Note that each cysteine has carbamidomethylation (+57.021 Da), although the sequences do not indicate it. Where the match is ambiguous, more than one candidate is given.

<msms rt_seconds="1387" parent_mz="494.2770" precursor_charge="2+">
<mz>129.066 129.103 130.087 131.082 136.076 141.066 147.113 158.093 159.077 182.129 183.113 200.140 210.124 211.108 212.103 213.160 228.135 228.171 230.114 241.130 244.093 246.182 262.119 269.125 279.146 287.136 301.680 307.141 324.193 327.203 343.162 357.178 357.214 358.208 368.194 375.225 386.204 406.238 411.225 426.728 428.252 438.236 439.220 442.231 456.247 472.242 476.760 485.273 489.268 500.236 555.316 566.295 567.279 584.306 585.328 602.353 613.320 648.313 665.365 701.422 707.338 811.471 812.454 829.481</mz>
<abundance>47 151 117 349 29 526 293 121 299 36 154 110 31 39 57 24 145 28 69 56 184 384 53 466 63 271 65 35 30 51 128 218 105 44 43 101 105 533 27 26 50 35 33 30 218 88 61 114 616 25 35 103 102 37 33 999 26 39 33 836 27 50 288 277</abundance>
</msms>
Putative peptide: GTQVINEVK
Probability: 99%
Formula: C42H74N12O15; Backbone bonds with an ion: 7 of 8; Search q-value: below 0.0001; Taxon: Sulfurospirillum multivorans; Order not fixed by the main ion series: G1-T2
Ions assigned: 602.353 [y5]; 701.422 [y6]; 489.268 [y4]; 406.238 [y7-H2O^2]; 141.066 [b2-H2O]; 269.125 [b3-H2O]; 246.182 [y2]; 131.082 [a2]; 159.077 [b2]; 147.113 [y1]; 812.454 [y7-NH3]; 829.481 [y7]; 287.136 [b3]; 357.178 [internal-INE]; 456.247 [internal-VINE]; 244.093 [internal-NE]; 129.103 [y1-H2O]; 228.135 [internal-QV]; 343.162 [internal-NEV]; 130.087 [y1-NH3]; 485.273 [parent-H2O^2]; 200.140 [internal-QV-CO]; 357.214 [y3-H2O]; 386.204 [b4]; 375.225 [y3]; 472.242 [y4-NH3]; 230.114 [internal-TQ]; 301.680 [y5^2]; 212.103 [internal-TQ-H2O]; 327.203 [internal-VIN]; 811.471 [y7-H2O]; 358.208 [a4]; 368.194 [b4-H2O]; 585.328 [y5-NH3]; 228.171 [y2-H2O]; 213.160 [internal-VI]

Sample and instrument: The study covers Sulfurospirillum multivorans and Sulfurospirillum cavolei NBRC 109482. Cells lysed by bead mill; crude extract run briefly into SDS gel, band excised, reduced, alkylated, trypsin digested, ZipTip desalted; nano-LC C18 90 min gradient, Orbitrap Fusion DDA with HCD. Conditions of this sample: material: cells; extract: crude extract, short SDS gel cleanup. Proteins were proteolysed with trypsin. Fragmentation: HCD; instrument: Orbitrap Fusion.